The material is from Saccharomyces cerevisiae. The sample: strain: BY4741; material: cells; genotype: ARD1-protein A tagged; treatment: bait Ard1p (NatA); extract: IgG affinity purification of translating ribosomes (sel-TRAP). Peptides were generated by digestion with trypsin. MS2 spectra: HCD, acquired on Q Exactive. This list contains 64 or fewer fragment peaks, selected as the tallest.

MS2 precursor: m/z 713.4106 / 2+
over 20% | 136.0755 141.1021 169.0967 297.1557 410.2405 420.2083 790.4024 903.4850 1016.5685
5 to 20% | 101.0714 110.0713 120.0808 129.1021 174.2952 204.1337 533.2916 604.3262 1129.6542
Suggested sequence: PAQLIIWALSEGK (confidence 99%)
Calculated mass: 1424.8028 Da
Matched intensity: 88%
Bonds covered: 9 of 12
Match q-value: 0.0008
Protein: Eukaryotic translation initiation factor 2A (YGR054W, P53235)
Protein positions: 208-220
Observed mass: 1424.807 Da
Residues whose order the peaks leave open: P1-A2, S10-E11, G12-K13
Explained peaks: 297.1557 b3, 410.2405 b4, 903.4850 y8, 1016.5685 y9, 141.1021 a2, 790.4024 y7, 420.2083 y4, 169.0967 b2, 129.1021 y1-H2O, 533.2916 y5, 204.1337 y2, 101.0714 Imm-Q, 604.3262 y6, 1129.6542 y10